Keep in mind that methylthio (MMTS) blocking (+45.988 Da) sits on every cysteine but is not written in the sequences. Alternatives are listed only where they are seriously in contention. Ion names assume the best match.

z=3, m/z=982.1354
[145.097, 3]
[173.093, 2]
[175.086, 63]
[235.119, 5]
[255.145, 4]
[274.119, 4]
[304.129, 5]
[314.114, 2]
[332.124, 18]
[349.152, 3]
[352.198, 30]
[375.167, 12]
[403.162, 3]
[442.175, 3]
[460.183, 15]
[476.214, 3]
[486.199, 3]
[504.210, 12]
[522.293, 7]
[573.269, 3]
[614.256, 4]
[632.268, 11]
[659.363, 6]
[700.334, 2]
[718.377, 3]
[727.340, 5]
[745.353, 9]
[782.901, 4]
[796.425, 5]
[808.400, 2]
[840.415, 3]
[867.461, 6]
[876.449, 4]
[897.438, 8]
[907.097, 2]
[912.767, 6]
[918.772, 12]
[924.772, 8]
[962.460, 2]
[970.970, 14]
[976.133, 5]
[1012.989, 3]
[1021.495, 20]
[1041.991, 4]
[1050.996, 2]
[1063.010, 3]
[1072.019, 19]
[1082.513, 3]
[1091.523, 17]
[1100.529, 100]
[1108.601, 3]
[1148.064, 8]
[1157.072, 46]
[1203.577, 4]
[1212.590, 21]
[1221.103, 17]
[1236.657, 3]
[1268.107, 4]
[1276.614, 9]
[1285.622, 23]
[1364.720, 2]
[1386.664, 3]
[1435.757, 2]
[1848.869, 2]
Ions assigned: 255.145 = y2; 352.198 = y3; 659.363 = y6; 796.425 = y7; 867.461 = y8; 1108.601 = y10; 1236.657 = y11; 1364.720 = y12; 1435.757 = y13; 718.377 = y13^2+; 782.901 = y14^2+; 840.415 = y15^2+; 897.438 = y16^2+; 970.970 = y17^2+; 1021.495 = y18^2+; 1072.019 = y19^2+; 1100.529 = y20^2+; 1157.072 = y21^2+; 1221.103 = y22^2+; 1285.622 = y23^2+; 1386.664 = y24^2+; 924.772 = y24^3+; 173.093 = b2; 375.167 = b3; 504.210 = b4; 632.268 = b5; 745.353 = b6; 962.460 = y17-NH3^2+; 1012.989 = y18-NH3^2+; 1063.010 = y19-H2O^2+; 1091.523 = y20-H2O^2+; 1148.064 = y21-H2O^2+; 1212.590 = y22-NH3^2+; 1276.614 = y23-H2O^2+; 486.199 = b4-H2O; 614.256 = b5-H2O; 727.340 = b6-H2O; 145.097 = a2; 476.214 = a4; 976.133 = precursor-H2O^3+; 235.119 = int. PH; 274.119 = int. AW(ox); 304.129 = int. W(ox)E-CO; 314.114 = int. W(ox)E-H2O; 332.124 = int. W(ox)E; 403.162 = int. AW(ox)E; 442.175 = int. W(ox)EQ-H2O; 460.183 = int. W(ox)EQ; 573.269 = int. W(ox)EQL
Call: TAW(ox)EQLGTTFNDEAQQQLAHHGLPHV
Est. probability: 90%
Modified residues: oxidation on W3; Precursor mass error: -1.9 ppm; Matched intensity: 81%; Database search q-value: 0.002; From protein: GLOBIN domain-containing protein (HPBE_LOCUS8958, A0A183FNA3); Residues: 151-176; Observed mass: 2943.384 Da; Residues the ladder does not order: T1-A2, Q17-L18, H21-L23, H25-V26

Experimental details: Taxonomy: Heligmosomoides polygyrus bakeri. Recorded for this sample: material: excretory-secretory products; time: L4 stage (6 days post infection). Digestion: trypsin. The mass spectrometer was LTQ Orbitrap Elite.